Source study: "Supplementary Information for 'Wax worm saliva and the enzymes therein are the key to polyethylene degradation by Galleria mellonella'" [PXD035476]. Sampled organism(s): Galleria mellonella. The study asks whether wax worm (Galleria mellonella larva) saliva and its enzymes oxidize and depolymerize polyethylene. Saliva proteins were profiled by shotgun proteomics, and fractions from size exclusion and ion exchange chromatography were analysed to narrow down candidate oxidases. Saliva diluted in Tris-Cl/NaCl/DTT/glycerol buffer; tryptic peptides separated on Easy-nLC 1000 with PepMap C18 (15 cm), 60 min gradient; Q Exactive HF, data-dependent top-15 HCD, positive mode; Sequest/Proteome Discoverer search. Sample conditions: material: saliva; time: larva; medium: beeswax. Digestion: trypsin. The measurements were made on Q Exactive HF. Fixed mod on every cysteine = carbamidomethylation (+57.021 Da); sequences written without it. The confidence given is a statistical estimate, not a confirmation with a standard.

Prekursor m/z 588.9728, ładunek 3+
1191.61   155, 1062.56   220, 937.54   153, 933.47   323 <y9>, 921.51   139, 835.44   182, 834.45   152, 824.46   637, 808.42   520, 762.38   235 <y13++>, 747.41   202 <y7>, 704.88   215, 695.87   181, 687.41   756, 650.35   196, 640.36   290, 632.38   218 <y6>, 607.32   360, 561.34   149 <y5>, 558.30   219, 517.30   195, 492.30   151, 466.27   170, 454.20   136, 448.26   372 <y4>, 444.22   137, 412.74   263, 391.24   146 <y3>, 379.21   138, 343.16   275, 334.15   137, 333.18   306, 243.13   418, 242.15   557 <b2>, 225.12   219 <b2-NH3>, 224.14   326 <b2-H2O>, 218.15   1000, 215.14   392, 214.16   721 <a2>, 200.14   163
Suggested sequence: LQFWEKGEN(+0.98)AIGPFK - confident
Mods: deamidation on N9 | Formula: C84H121N19O23 | Theoretical neutral mass: 1763.8883 Da | Protein: Arylphorin-like (LOC113516215, A0ABM3N0F0) | Location: 245-259 | Organism: Galleria mellonella | Neutral mass: 1763.897 Da